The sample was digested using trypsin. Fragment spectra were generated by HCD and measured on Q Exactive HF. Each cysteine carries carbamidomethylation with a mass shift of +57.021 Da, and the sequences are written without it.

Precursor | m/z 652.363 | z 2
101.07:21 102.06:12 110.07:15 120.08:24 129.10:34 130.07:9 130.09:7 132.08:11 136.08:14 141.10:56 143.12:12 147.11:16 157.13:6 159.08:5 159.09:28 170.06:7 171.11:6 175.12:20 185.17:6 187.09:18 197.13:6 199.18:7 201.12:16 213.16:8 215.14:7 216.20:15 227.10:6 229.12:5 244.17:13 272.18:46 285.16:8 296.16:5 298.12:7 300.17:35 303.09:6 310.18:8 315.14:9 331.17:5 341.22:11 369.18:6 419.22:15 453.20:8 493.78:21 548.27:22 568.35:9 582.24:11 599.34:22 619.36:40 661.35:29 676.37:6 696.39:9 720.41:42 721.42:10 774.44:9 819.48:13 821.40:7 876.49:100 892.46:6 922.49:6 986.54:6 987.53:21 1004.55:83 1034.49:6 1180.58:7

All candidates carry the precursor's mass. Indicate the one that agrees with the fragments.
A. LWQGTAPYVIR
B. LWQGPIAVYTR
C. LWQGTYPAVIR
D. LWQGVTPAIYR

Option D.

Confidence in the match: 99%
Matched peaks:
876.49 y8
1004.55 y9
272.18 a2
720.41 y6
619.36 y5
300.17 b2
159.09 imm W
493.78 y9-H2O++
987.53 y9-NH3
101.07 imm Q
175.12 y1
201.12 int VT
136.08 imm Y
819.48 y7
285.16 int QGV
310.18 y5++
986.54 y9-H2O
Apparently also in the isolation window: DLKLEPPEEEIIEGNTK, charge 3, m/z 652.01; its peaks: y1 147.11, b2 229.12, y4 419.22, y5 548.27, b5 599.34, y6 661.35, b6 696.39, y7 774.44, b8 922.49, b10 1180.58